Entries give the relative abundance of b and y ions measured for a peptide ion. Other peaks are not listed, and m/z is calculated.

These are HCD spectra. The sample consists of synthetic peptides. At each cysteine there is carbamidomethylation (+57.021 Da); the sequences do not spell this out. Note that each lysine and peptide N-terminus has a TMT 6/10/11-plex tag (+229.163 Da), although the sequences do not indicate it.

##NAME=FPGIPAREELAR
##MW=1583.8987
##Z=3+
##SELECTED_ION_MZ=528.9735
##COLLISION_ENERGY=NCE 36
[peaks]
175.119   48 "y1"
246.156   4 "y2"
359.240   15 "y3"
377.239   44 "b1"
387.217   2 "y6^2"
422.735   1 "y7^2"
471.262   13 "y8^2"
474.291   1 "b2"
484.798   7 "b7^2"
488.283   10 "y4"
527.804   1 "y9^2"
531.313   72 "b3"
549.319   4 "b8^2"
556.315   4 "y10^2"
604.841   100 "y11^2"
613.840   32 "b9^2"
617.325   15 "y5"
644.397   42 "b4"
670.382   26 "b10^2"
705.901   31 "b11^2"
812.487   3 "b6"
941.516   6 "y8"
1208.675   2 "y11"
1226.673   2 "b9"

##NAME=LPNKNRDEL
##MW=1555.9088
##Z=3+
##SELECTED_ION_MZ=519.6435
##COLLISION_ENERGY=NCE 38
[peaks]
132.102   7 "y1"
343.254   70 "b1"
440.307   1 "b2"
456.308   28 "b4^2"
502.290   3 "y6^2"
513.329   23 "b5^2"
532.273   3 "y4"
554.350   4 "b3"
559.312   2 "y7^2"
607.838   100 "y8^2"
1214.669   3 "y8"

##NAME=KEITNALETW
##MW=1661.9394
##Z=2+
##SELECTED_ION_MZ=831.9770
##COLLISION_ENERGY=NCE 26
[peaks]
205.097   6 "y1"
306.145   13 "y2"
435.187   1 "y3"
522.826   6 "b5^2"
558.345   25 "b6^2"
587.428   2 "b1"
614.887   37 "b7^2"
679.408   100 "b8^2"
716.471   4 "b2"
729.932   76 "b9^2"
829.555   3 "b3"
930.602   3 "b4"
1044.645   4 "b5"
1115.682   7 "b6"
1228.767   9 "b7"
1357.809   14 "b8"
1458.857   2 "b9"

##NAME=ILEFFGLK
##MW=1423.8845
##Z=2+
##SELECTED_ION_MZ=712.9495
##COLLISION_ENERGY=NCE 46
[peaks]
343.254   100 "b1"
376.276   54 "y1"
456.338   49 "b2"
489.360   15 "y2"
546.381   34 "y3"
585.381   85 "b3"
693.450   21 "y4"
732.449   25 "b4"
840.518   11 "y5"
879.518   8 "b5"
936.539   9 "b6"
969.561   5 "y6"
1049.623   1 "b7"
1082.645   4 "y7"

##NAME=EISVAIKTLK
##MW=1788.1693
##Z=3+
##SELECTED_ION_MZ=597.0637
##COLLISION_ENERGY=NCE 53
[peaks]
359.213   100 "b1"
376.276   38 "y1"
472.297   31 "b2"
489.360   16 "y2"
559.329   61 "b3"
590.407   16 "y3"
600.392   4 "b7^2"
658.397   29 "b4"
729.434   33 "b5"
842.518   5 "b6"
947.665   2 "y4"

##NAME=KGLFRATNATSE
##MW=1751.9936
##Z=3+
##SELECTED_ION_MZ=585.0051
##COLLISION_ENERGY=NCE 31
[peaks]
148.060   41 "y1"
235.092   99 "y2"
294.218   11 "b1^2"
322.728   5 "b2^2"
336.140   12 "y3"
379.270   7 "b3^2"
530.855   5 "b5^2"
616.898   5 "b7^2"
673.919   23 "b8^2"
709.438   48 "b9^2"
759.961   100 "b10^2"
803.477   33 "b11^2"
1166.580   2 "y11"